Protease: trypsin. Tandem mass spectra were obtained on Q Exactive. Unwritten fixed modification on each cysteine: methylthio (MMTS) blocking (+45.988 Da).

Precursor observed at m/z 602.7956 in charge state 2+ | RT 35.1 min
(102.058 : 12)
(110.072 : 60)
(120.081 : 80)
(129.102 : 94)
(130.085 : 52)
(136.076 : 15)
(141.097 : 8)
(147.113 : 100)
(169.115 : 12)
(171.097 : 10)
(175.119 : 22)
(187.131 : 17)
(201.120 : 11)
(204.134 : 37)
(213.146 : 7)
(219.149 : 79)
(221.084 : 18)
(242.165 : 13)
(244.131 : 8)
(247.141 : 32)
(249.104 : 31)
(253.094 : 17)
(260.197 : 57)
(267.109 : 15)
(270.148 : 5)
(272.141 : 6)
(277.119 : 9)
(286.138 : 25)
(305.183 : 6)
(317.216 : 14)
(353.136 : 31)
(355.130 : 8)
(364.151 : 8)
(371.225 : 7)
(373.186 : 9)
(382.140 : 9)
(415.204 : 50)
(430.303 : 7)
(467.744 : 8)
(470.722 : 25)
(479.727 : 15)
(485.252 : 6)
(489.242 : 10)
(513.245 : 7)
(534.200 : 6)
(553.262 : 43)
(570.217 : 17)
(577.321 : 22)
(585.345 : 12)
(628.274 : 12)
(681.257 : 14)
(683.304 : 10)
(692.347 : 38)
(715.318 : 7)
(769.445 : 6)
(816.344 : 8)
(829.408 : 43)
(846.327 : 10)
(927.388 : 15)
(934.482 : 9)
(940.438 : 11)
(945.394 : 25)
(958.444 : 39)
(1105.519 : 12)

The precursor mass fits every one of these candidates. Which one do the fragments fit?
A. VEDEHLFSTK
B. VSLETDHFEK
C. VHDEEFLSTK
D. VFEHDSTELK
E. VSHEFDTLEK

Result: D, VFEHDSTELK.

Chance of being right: 99%
What each peak is: 147.113 = y1 | 260.197 = y2 | 577.321 = y5 | 692.347 = y6 | 829.408 = y7 | 415.204 = y7++ | 958.444 = y8 | 479.727 = y8++ | 1105.519 = y9 | 553.262 = y9++ | 247.141 = b2 | 513.245 = b4 | 628.274 = b5 | 816.344 = b7 | 945.394 = b8 | 129.102 = y1-H2O | 130.085 = y1-NH3 | 371.225 = y3-H2O | 940.438 = y8-H2O | 470.722 = y8-H2O++ | 927.388 = b8-H2O | 219.149 = a2 | 485.252 = a4 | 253.094 = internal-HD | 267.109 = internal-EH | 277.119 = internal-FE | 110.072 = imm H | 120.081 = imm F